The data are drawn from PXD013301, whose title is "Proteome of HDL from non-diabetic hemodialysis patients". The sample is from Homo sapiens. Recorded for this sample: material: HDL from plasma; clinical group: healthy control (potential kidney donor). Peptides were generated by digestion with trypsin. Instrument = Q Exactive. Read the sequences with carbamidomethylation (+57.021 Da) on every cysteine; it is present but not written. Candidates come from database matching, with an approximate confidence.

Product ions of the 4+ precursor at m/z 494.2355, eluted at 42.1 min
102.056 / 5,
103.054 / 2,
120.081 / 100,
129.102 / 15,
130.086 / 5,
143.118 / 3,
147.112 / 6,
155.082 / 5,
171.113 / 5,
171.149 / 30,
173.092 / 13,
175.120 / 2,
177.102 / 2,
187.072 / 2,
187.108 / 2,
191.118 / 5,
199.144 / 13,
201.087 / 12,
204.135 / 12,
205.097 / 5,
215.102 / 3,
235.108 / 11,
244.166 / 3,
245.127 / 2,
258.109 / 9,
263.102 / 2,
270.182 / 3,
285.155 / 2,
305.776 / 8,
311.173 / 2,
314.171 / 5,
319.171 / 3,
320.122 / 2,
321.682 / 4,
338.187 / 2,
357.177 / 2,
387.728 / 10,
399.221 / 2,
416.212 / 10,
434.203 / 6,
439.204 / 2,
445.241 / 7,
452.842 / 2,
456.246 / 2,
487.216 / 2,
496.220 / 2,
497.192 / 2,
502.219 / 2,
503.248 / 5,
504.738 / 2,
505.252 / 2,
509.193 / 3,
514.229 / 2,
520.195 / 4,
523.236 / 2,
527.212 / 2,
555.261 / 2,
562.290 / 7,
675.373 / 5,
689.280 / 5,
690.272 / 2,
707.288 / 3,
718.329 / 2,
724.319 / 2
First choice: VVAEGFDFANGINISPDGK and an aluminium ion in place of three protons (+23.958 Da), position not fixed by the fragments (0.90)
Organism: Homo sapiens
Observed mass: 1972.913 Da
Assigned peaks: 102.056 -> E immonium, 120.081 -> F immonium, 129.102 -> y1-H2O+, 130.086 -> y1-NH3+, 143.118 -> internal VA-CO, 147.112 -> y1+, 171.113 -> internal VA, 171.149 -> a2+, 173.092 -> internal AE-CO, 177.102 -> internal GF-CO, 187.072 -> internal EG, 187.108 -> y2-NH3+, 199.144 -> b2+, 201.087 -> internal AE, 204.135 -> y2+, 205.097 -> internal GF, 235.108 -> internal FD-CO, 258.109 -> internal AEG, 263.102 -> internal FD, 270.182 -> b3+, 285.155 -> internal NGI, 320.122 -> internal GFD, 357.177 -> internal VAEG, 399.221 -> b4+, 434.203 -> y8++, 456.246 -> b5+, 509.193 -> y5-H2O+, 527.212 -> y5+, 555.261 -> y11++, 718.329 -> b7+